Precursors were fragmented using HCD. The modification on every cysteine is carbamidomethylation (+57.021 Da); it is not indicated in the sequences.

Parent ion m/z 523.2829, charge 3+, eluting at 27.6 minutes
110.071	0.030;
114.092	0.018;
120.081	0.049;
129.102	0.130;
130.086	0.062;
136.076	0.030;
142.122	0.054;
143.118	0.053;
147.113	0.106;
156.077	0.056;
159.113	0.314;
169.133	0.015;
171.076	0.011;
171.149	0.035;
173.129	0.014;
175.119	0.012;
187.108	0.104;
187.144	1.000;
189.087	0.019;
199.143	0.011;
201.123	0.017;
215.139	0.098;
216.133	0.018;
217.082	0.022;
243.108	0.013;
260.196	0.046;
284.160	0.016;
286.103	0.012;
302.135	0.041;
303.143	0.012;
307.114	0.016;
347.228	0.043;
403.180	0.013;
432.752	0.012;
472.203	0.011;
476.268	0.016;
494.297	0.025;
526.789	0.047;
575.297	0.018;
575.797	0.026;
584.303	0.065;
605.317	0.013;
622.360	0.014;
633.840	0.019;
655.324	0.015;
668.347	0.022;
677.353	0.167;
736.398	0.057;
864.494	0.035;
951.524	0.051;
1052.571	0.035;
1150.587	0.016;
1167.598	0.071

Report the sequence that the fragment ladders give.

The precursor appears at m/z 523.2829 with charge 3+; its neutral mass is 1566.827 Da.

Series: y; read from: C-terminus; start: water plus a proton (19.018):
y1 147.113: +128.095 = K
y2 260.196: +113.083 = L/I
y3 347.228: +87.032 = S
y4 494.297: +147.069 = F
y5 622.360: +128.063 = Q
y6 736.398: +114.038 = N
y7 864.494: +128.096 = K
y8 951.524: +87.030 = S
y9 1052.571: +101.047 = T
y10 1167.598: +115.027 = D
Whole peptide (MH+) minus the last y ion: 400.24 = a stretch of undetermined residues

Reading, N- to C-terminus: {400.24}DTSKNQFSLK (unresolved stretches are given as masses). Any L could be I.

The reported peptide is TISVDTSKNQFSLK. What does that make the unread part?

- TISV: calculated 400.232, observed 400.24
The whole peptide comes to 1566.825 Da, against 1566.827 measured.

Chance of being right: 99%
Identified fragments: y1 (147.113), y2 (260.196), y3 (347.228), y4 (494.297), y5 (622.360), y6 (736.398), y7 (864.494), y7^2 (432.752), y8 (951.524), y8^2 (476.268), y9 (1052.571), y9^2 (526.789), y10 (1167.598), y10^2 (584.303), y11^2 (633.840), y12^2 (677.353), b2 (215.139), y1-H2O (129.102), y1-NH3 (130.086), y10-H2O^2 (575.297), y12-H2O^2 (668.347), b3-H2O (284.160), a2 (187.144), internal SV-CO (159.113), internal TS-H2O (171.076), internal IS-CO (173.129), internal SV (187.108), internal TS (189.087), internal IS (201.123), internal SK (216.133), internal DT (217.082), internal NQ (243.108), internal SVD (302.135), internal SVDT (403.180), immonium F (120.081), y10-H2O^2 M+1 (575.797)